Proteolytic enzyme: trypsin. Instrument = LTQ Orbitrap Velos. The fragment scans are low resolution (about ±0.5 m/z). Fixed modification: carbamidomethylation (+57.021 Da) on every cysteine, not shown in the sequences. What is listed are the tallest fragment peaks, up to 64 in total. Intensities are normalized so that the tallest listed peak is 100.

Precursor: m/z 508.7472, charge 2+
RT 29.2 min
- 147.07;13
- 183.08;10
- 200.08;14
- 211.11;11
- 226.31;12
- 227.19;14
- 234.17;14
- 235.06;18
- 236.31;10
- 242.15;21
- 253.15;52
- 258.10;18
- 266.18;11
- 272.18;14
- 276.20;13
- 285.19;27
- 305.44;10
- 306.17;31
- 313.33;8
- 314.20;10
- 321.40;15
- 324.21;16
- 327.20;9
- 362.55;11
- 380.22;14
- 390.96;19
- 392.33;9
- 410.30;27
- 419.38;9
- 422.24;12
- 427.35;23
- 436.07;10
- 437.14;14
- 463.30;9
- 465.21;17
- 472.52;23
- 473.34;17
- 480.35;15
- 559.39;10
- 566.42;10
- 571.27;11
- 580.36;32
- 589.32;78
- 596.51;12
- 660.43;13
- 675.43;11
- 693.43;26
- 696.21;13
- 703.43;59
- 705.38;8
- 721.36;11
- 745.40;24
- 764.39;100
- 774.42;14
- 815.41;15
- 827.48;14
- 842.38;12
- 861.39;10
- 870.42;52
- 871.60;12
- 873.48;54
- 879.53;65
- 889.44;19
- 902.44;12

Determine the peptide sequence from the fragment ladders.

Charge 2+ and m/z 508.7472 put the neutral mass of the precursor at 1015.480 Da.

y ions, from the C-terminus, starting at water plus a proton (19.018):
y1 147.07: +128.05 = K/Q
y2 234.17: +87.10 = S
y(n) 580.36: +346.19 = perhaps C(+57.02) + W (order unknown)
y(n) 693.43: +113.07 = L/I
y(n) 764.39: +70.96 = A
y(n) 879.53: +115.14 = D
Step from the last y ion to MH+: 136.96 = H

Beginning at a proton (1.007), read the b ions from the N-terminus:
b2 253.15: +252.14 = perhaps D + H (order unknown)
b3 324.21: +71.06 = A
b4 437.14: +112.93 = L/I
b(n) 870.42: +433.28 = an unread stretch
Step from the last b ion to MH+ less water: 128.06 = K/Q

So far the sequence reads HDAL[346.19]S(K/Q), with masses in place of the unread parts. I and L are not distinguished.

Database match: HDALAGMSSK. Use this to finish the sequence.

The gap of 346.19 is AGMS, calculated 346.131.
Total: 1015.476 Da calculated, 1015.480 Da from the precursor.

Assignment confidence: almost certain, 99%
Annotated peaks: 147.07 y1 | 234.17 y2 | 235.06 b2-H2O | 253.15 b2 | 306.17 b3-H2O | 324.21 b3 | 437.14 b4 | 580.36 y6 | 675.43 y7-H2O | 693.43 y7 | 764.39 y8 | 870.42 b9 | 871.60 b9 isotope | 879.53 y9